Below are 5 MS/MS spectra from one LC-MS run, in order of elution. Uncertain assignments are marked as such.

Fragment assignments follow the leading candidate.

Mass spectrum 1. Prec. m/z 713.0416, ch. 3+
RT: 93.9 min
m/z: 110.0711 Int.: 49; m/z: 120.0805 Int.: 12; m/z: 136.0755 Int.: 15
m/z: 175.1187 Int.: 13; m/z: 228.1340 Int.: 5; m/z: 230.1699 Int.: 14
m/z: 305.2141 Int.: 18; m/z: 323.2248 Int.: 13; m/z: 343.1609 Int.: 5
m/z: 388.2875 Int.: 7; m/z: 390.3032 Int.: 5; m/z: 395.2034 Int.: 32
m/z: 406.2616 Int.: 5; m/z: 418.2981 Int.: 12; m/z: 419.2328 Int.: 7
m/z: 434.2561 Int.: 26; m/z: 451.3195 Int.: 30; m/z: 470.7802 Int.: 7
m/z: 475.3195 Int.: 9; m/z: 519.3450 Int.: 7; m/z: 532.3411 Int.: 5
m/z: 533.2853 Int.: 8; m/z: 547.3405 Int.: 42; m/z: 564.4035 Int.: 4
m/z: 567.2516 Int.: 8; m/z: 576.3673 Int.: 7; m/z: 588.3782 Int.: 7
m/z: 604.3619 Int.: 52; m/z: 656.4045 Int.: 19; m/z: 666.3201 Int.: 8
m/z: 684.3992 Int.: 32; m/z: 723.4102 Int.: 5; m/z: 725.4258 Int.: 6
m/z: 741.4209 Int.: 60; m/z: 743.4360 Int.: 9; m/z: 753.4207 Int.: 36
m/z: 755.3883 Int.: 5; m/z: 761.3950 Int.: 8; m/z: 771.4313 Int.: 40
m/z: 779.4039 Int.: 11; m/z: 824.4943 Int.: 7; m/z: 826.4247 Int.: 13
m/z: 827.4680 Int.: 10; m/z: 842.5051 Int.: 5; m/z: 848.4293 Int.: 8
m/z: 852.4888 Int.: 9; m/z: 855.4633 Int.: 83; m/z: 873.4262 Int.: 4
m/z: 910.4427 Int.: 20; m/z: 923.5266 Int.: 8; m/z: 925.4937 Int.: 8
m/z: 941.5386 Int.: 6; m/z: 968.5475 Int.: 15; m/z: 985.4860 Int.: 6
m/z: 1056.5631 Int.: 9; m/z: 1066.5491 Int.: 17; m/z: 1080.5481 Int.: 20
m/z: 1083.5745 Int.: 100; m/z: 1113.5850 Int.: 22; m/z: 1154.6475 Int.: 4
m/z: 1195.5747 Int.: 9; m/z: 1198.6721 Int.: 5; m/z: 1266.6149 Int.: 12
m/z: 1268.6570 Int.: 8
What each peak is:
m/z 175.1187: y1+ +R
m/z 395.2034: y3+ +GY
m/z 567.2516: y5+ +GD
m/z 666.3201: y6+ +V
m/z 779.4039: y7+ +L
m/z 910.4427: y8+ +M
m/z 1080.5481: y10+ +GI
m/z 1195.5747: y11+ +N[Deamidated]
m/z 1266.6149: y12+ +A
m/z 434.2561: b1+ +[TMTpro]-E
m/z 547.3405: b2+ +L
m/z 684.3992: b3+ +H
m/z 771.4313: b4+ +S
m/z 941.5386: b6+ +VA
m/z 1056.5631: b7+ +N[Deamidated]
m/z 1113.5850: b8+ +G
m/z 761.3950: y7-H2O+
m/z 753.4207: b4-H2O+
m/z 852.4888: b5-H2O+
m/z 923.5266: b6-H2O+
m/z 406.2616: a1+
m/z 519.3450: a2+
m/z 656.4045: a3+
m/z 743.4360: a4+
m/z 343.1609: internal VAN[Deamidated]G
m/z 110.0711: imm. H
m/z 136.0755: imm. Y
m/z 305.2141: cleaved tag
Suggested sequence: [TMTpro]-ELHSVAN[Deamidated]GIMLVGDGYR at M+1
Match confidence: very likely
Other possibilities: none
PTMs: a TMTpro tag on the N-terminus and deamidation on N7
Molecular formula: C87[13C]7H151N23[15N]2O29S

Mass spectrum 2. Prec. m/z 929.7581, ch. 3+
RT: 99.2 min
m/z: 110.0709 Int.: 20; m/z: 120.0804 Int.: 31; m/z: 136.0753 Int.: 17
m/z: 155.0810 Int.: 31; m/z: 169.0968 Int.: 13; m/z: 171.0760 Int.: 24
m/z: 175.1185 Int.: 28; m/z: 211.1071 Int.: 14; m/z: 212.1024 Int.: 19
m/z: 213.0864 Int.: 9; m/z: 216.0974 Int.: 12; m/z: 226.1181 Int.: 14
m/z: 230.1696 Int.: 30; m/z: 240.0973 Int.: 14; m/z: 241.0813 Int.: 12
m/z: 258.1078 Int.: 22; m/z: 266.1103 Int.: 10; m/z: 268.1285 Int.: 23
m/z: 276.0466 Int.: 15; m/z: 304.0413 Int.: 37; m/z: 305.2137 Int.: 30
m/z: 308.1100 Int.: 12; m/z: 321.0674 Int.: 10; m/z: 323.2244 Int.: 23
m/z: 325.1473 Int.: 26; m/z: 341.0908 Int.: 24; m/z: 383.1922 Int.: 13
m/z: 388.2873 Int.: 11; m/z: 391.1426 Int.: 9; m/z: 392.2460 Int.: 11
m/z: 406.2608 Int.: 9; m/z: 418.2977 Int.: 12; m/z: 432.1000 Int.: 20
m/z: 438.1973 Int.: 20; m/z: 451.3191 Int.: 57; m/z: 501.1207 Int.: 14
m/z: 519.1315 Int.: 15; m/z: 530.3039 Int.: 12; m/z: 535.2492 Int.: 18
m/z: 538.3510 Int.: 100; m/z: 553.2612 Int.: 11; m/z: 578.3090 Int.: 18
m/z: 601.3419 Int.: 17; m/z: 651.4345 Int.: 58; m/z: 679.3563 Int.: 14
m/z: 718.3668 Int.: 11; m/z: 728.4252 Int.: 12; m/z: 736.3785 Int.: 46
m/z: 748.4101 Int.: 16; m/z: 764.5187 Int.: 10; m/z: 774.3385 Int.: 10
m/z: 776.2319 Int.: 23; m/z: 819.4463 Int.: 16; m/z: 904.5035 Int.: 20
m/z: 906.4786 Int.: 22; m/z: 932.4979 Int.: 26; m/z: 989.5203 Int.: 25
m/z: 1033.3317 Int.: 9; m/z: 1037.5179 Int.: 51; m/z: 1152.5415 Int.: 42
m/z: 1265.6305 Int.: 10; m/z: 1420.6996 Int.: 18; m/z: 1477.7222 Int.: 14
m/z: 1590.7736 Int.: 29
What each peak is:
m/z 175.1185: y1+ +R
m/z 418.2977: b1+ +[TMTpro]-L
m/z 110.0709: imm. H
m/z 305.2137: cleaved tag
Suggested sequence: [TMTpro]-LSHSGSSDC[Carbamidomethyl]GSGC[Carbamidomethyl]GSSM[Oxidation]VREPRR at M+1
Match confidence: long shot
Other possibilities: [TMTpro]-GSQVTHSSLEM[Oxidation]PC[Carbamidomethyl]YDSDDANPR at M+1, long shot
More than one sequence is compatible with the scan.

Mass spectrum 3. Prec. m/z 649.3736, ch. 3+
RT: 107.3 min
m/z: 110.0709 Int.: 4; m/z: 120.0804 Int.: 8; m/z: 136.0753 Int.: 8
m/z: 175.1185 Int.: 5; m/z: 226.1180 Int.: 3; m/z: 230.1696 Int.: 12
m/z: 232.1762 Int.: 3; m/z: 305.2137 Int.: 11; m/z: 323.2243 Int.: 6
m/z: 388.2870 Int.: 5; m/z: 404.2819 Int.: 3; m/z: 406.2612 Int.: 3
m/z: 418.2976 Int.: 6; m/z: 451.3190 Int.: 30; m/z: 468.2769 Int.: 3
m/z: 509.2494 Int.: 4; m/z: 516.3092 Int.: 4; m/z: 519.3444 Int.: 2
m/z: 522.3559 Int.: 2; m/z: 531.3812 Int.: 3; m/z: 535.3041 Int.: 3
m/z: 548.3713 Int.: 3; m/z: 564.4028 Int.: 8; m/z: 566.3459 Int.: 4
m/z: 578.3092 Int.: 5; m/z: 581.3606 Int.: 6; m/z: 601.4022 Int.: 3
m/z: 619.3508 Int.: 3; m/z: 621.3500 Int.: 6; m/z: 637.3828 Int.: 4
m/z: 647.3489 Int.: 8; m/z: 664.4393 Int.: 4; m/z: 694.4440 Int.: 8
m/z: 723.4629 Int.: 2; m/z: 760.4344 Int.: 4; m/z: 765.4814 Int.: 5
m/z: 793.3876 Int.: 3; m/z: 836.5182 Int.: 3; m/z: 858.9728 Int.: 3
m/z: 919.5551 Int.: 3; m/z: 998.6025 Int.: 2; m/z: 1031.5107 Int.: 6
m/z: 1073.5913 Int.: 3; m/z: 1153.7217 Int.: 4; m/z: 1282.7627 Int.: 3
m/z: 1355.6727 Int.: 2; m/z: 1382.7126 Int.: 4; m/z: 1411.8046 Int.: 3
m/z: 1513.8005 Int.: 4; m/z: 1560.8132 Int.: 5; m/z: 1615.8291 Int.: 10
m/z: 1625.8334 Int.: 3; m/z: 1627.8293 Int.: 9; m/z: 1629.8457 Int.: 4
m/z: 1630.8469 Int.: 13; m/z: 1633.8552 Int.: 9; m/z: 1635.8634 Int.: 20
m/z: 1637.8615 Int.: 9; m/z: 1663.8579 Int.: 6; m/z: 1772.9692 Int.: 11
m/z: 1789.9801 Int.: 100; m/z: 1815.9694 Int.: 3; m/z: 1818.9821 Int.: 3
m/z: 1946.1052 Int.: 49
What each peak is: none made
Suggested sequence: unidentified

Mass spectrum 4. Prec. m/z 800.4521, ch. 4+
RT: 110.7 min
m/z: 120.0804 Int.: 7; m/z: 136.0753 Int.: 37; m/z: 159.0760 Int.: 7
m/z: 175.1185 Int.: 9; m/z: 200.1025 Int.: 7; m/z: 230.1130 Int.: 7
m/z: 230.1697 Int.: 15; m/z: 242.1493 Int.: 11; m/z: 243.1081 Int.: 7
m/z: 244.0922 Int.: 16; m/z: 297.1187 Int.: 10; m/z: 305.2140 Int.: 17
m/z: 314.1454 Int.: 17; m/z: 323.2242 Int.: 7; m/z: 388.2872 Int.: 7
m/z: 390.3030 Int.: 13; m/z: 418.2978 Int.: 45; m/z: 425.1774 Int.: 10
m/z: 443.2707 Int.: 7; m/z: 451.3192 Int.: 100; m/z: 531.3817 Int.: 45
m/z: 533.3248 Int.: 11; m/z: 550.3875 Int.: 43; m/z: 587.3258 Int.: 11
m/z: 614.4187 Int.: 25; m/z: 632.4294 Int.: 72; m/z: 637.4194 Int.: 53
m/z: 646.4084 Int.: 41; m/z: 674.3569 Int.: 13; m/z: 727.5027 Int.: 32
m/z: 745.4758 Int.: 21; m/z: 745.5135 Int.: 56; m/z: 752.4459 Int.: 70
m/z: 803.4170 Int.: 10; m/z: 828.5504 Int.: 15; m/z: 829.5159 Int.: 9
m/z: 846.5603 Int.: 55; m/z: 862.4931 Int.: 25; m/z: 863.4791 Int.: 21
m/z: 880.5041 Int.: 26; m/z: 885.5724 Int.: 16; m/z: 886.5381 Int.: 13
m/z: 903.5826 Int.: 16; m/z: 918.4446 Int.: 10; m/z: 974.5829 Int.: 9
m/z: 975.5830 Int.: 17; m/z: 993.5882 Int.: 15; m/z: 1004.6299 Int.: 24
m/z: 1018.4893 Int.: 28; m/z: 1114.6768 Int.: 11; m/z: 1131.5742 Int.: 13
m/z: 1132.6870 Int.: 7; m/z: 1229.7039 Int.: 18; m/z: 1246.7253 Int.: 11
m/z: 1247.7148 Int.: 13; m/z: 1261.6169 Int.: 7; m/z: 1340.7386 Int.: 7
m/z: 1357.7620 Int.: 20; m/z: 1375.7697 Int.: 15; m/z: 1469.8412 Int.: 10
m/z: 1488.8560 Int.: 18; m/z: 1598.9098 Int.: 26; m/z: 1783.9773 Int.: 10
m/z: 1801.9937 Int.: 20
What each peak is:
m/z 451.3192: y1+ +K[TMTpro]
m/z 550.3875: y2+ +V
m/z 637.4194: y3+ +S
m/z 752.4459: y4+ +N[Deamidated]
m/z 880.5041: y5+ +Q
m/z 993.5882: y6+ +L
m/z 418.2978: b1+ +[TMTpro]-I
m/z 531.3817: b2+ +I
m/z 632.4294: b3+ +T
m/z 745.5135: b4+ +I
m/z 846.5603: b5+ +T
m/z 903.5826: b6+ +G
m/z 1004.6299: b7+ +T
m/z 1132.6870: b8+ +Q
m/z 1247.7148: b9+ +D
m/z 1375.7697: b10+ +Q
m/z 1488.8560: b11+ +I
m/z 1801.9937: b14+ +QNA
m/z 862.4931: y5-H2O+
m/z 863.4791: y5-NH3+
m/z 975.5830: y6-H2O+
m/z 614.4187: b3-H2O+
m/z 727.5027: b4-H2O+
m/z 828.5504: b5-H2O+
m/z 885.5724: b6-H2O+
m/z 1114.6768: b8-H2O+
m/z 1229.7039: b9-H2O+
m/z 1357.7620: b10-H2O+
m/z 1598.9098: b12-H2O+
m/z 1783.9773: b14-H2O+
m/z 390.3030: a1+
m/z 159.0760: internal TG
m/z 200.1025: internal AQ
m/z 230.1130: internal TQ
m/z 242.1493: internal QI
m/z 243.1081: internal QN
m/z 244.0922: internal QD
m/z 314.1454: internal QNA
m/z 136.0753: imm. Y
m/z 305.2140: cleaved tag
Suggested sequence: [TMTpro]-IITITGTQDQIQNAQYLLQN[Deamidated]SVK[TMTpro]
Match confidence: near certain
Other possibilities: none
PTMs: a TMTpro tag on the N-terminus, deamidation on N20 and a TMTpro tag on K23
Molecular formula: C129[13C]14H238N32[15N]4O45

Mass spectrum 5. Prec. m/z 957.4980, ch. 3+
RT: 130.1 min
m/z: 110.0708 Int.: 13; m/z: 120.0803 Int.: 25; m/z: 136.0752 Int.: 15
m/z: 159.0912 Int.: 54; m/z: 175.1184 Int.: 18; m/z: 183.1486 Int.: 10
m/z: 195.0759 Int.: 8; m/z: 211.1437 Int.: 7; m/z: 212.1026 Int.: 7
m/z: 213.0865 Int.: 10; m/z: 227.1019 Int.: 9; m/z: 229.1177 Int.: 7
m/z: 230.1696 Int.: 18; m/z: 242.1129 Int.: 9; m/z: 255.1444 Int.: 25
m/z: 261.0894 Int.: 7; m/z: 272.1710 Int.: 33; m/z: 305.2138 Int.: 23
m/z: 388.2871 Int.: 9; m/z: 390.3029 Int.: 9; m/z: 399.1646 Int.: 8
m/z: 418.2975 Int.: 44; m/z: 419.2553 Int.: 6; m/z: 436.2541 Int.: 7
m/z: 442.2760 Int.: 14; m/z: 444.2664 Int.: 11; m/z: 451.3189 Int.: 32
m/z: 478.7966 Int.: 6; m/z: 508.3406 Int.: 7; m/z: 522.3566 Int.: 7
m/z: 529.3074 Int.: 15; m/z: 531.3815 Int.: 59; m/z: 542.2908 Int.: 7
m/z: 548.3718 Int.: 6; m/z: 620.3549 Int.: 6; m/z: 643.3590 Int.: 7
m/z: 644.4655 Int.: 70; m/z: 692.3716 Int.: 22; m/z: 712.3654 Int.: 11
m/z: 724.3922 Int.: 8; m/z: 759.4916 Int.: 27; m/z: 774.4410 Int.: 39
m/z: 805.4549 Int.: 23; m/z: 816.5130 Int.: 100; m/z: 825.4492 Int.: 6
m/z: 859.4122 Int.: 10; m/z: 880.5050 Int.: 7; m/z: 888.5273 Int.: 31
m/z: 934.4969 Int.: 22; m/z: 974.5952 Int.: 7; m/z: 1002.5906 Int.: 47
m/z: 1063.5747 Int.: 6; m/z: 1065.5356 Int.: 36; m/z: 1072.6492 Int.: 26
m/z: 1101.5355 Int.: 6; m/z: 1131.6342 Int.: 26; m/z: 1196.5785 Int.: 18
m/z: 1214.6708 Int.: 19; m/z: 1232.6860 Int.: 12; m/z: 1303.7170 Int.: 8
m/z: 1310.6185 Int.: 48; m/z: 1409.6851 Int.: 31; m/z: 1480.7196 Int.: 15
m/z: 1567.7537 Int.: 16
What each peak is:
m/z 175.1184: y1+ +R
m/z 272.1710: y2+ +P
m/z 442.2760: y4+ +GL
m/z 529.3074: y5+ +S
m/z 692.3716: y6+ +Y
m/z 805.4549: y7+ +L
m/z 934.4969: y8+ +E
m/z 1065.5356: y9+ +M
m/z 1196.5785: y10+ +M
m/z 1310.6185: y11+ +N
m/z 1409.6851: y12+ +V
m/z 1480.7196: y13+ +A
m/z 1567.7537: y14+ +S
m/z 418.2975: b1+ +[TMTpro]-L
m/z 531.3815: b2+ +L
m/z 644.4655: b3+ +L
m/z 759.4916: b4+ +N[Deamidated]
m/z 816.5130: b5+ +G
m/z 1002.5906: b6+ +W
m/z 1131.6342: b7+ +E
m/z 1232.6860: b8+ +T
m/z 1303.7170: b9+ +A
m/z 255.1444: y2-NH3+
m/z 1214.6708: b8-H2O+
m/z 390.3029: a1+
m/z 974.5952: a6+
m/z 183.1486: internal LP-CO
m/z 211.1437: internal LP
m/z 229.1177: internal LN[Deamidated]
m/z 261.0894: internal ME
m/z 136.0752: imm. Y
m/z 159.0912: imm. W
m/z 305.2138: cleaved tag
Suggested sequence: [TMTpro]-LLLN[Deamidated]GWETASAVNMMELYSGLPR
Match confidence: near certain
Other possibilities: none
PTMs: a TMTpro tag on the N-terminus and deamidation on N4
Molecular formula: C122[13C]7H205N29[15N]2O38S2

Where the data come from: The specimen is from Mus musculus. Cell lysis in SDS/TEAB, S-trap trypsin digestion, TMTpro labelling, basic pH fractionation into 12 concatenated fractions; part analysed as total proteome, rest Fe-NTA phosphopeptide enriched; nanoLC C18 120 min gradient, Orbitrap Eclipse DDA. Sample details: material: chondrocytes; extract: total protein (unenriched); fraction: 01. Digestion: trypsin.